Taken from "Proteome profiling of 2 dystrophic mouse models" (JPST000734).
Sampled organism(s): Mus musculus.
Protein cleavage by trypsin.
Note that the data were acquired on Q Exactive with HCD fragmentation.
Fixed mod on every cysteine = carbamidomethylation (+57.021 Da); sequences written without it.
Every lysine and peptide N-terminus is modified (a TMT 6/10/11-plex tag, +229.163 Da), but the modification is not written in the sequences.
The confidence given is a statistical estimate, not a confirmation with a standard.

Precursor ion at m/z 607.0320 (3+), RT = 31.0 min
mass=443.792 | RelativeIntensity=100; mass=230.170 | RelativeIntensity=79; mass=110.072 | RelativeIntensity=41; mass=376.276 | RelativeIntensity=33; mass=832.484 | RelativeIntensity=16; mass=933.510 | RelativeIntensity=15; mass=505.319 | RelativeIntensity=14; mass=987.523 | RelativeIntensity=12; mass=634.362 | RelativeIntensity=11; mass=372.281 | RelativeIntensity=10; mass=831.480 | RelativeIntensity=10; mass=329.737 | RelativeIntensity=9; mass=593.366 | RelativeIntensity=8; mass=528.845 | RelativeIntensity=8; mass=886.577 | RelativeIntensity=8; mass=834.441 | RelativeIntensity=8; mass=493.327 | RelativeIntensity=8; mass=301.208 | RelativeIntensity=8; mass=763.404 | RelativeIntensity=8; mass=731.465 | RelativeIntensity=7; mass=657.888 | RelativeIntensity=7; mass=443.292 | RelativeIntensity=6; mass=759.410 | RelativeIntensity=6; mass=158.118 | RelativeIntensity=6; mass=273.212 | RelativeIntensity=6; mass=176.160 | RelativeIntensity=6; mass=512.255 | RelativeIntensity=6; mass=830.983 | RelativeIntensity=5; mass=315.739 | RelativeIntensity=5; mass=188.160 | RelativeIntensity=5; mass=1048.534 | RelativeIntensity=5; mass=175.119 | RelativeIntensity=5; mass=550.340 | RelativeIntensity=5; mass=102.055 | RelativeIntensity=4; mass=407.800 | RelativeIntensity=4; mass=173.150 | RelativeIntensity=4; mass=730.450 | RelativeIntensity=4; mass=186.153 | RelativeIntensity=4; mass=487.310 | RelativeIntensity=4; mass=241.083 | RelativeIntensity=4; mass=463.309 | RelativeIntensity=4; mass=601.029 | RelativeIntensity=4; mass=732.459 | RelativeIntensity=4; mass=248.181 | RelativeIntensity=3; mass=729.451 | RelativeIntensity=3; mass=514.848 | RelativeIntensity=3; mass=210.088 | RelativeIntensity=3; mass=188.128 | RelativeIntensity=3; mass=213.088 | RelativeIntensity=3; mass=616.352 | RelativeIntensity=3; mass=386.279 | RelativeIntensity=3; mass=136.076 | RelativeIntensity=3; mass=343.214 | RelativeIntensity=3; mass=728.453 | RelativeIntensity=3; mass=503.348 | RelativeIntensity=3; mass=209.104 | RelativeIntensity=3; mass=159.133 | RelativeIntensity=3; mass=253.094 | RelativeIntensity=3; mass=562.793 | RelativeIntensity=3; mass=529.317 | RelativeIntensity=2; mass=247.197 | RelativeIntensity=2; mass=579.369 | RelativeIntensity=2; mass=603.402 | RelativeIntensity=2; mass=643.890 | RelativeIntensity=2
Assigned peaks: 376.28 = y1+ +K | 505.32 = y2+ +E | 634.36 = y3+ +E | 763.40 = y4+ +E | 834.44 = y5+ +A | 933.51 = y6+ +V | 1048.53 = y7+ +D | 301.21 = b1+ +A | 329.74 = b2++ +K | 386.28 = b3++ +I | 886.58 = b4+ +D | 443.79 = b4++ | 493.33 = b5++ +V | 528.85 = b6++ +A | 593.37 = b7++ +E | 657.89 = b8++ +E | 487.31 = y2-H2O+ | 616.35 = y3-H2O+ | 273.21 = a1+ | 601.03 = precursor-H2O+++ | 102.06 = immonium E | 230.17 = whole tag
Peptide: AKIDVAEEEK
Match confidence: high, 99%
Calculated monoisotopic mass: 1818.0707 Da; Mass error: +1.9 ppm; Backbone bonds with an ion: 9 of 9; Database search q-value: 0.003; Protein match: Troponin I, fast skeletal muscle (Tnni2, P13412); Protein positions: 70-79; Protein's organism: Mus musculus; Neutral mass: 1818.074 Da; Stretches of unproven order: none